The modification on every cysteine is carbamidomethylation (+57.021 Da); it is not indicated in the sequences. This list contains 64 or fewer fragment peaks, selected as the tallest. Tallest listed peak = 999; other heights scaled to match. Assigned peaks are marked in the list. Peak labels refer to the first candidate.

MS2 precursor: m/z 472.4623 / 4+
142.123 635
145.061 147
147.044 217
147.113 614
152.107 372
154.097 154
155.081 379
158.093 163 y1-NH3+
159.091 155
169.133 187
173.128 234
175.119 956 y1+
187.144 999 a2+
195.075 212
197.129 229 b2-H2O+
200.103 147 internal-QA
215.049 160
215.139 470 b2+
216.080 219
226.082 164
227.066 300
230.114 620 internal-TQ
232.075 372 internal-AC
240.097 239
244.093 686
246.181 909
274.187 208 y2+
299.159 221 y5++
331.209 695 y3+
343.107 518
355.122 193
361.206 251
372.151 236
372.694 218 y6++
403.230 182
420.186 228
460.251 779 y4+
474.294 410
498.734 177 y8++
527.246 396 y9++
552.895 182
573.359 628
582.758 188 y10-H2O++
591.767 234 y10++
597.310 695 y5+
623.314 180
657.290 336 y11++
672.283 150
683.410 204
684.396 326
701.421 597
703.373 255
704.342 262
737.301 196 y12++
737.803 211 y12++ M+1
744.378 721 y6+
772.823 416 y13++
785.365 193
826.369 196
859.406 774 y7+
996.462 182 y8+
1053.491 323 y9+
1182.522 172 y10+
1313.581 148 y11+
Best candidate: LTQACMEGHDFHEGVR
Match probability: 99%
Next best: none close
Modified residues: only the fixed ones
Formula: C78H119N25O26S2
Precursor error: +0.1 ppm
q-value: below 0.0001
From protein: 3-hydroxyisobutyryl-CoA hydrolase, mitochondrial (Hibch, Q5XIE6)
Organism: Rattus norvegicus
Stretches of unproven order: L1-T2

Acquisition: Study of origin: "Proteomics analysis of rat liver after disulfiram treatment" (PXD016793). The sample was taken from Rattus norvegicus. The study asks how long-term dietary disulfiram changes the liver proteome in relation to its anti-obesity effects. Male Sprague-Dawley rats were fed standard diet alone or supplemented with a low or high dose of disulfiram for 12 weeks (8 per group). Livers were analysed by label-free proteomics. Sample details: strain: Sprague-Dawley; material: liver; treatment: none (standard diet alone); dose: 0 mg/kg body weight; medium: standard diet; time: 12 weeks. Digestion: trypsin. The instrument was Q Exactive, and the fragmentation method was HCD.